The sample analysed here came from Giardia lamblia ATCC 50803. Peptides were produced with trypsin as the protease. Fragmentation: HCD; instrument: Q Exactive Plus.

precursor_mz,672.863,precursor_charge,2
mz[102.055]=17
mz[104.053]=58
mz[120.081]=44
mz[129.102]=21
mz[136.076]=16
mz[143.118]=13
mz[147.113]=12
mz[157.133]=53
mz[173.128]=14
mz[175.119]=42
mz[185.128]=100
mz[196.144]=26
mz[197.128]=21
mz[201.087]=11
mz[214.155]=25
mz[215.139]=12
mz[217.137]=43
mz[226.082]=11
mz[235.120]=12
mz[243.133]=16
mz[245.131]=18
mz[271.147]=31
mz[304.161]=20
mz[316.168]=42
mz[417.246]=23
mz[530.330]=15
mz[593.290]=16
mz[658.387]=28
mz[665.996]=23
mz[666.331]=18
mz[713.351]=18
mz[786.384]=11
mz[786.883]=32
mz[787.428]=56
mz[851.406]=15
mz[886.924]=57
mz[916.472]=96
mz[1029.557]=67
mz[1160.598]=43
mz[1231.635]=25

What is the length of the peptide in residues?
11 residues.

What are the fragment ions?
imm(E) (102.055) | imm(M) (104.053) | a2+ (157.133) | y1+ (175.119) | b2+ (185.128) | internal-LE-CO (215.139) | internal-ML-CO (217.137) | internal-LE (243.133) | internal-ML (245.131) | y2+ (304.161) | b3+ (316.168) | y3+ (417.246) | y4+ (530.330) | y5+ (658.387) | y6+ (787.428) | y7+ (916.472) | y8+ (1029.557) | y9+ (1160.598) | y10+ (1231.635)

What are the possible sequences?
IAMLEEQILER (confident, 99%)

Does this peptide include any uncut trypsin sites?
The peptide contains none.

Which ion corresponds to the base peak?
m/z 185.128 = b2+; the first 2 residues (IA), charge 1+.

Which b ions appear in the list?
b2 and b3.